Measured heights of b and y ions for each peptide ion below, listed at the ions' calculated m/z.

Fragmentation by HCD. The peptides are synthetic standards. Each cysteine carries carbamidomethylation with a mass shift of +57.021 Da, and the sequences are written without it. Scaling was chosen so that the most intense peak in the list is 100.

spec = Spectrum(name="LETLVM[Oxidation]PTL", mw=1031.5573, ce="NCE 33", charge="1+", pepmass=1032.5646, peaks=[(132.102, 1, "y1"), (233.150, 16, "y2"), (243.134, 44, "b2"), (330.202, 97, "y3"), (344.182, 100, "b3"), (457.266, 40, "b4"), (477.238, 63, "y4"), (556.334, 28, "b5"), (576.306, 6, "y5"), (703.370, 8, "b6")])

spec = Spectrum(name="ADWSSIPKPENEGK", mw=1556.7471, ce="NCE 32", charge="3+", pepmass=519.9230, peaks=[(147.113, 9, "y1"), (187.071, 29, "b2"), (204.134, 20, "y2"), (333.177, 2, "y3"), (337.161, 9, "y6^2"), (373.151, 5, "b3"), (401.209, 4, "y7^2"), (447.220, 7, "y4"), (449.735, 72, "y8^2"), (460.183, 2, "b4"), (506.277, 13, "y9^2"), (549.793, 17, "y10^2"), (576.262, 3, "y5"), (593.309, 66, "y11^2"), (673.315, 78, "y6"), (686.349, 44, "y12^2"), (743.862, 18, "y13^2"), (801.410, 9, "y7"), (898.463, 100, "y8"), (982.499, 3, "b9"), (1011.547, 5, "y9"), (1098.579, 6, "y10"), (1185.611, 6, "y11"), (1225.585, 2, "b11")])

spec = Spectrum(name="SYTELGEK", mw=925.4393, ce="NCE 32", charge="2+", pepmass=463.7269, peaks=[(147.113, 15, "y1"), (251.103, 22, "b2"), (276.155, 8, "y2"), (333.177, 37, "y3"), (338.679, 1, "y6^2"), (352.150, 3, "b3"), (420.211, 1, "y7^2"), (446.261, 46, "y4"), (481.193, 1, "b4"), (575.304, 18, "y5"), (676.351, 100, "y6"), (780.341, 1, "b7"), (839.415, 4, "y7")])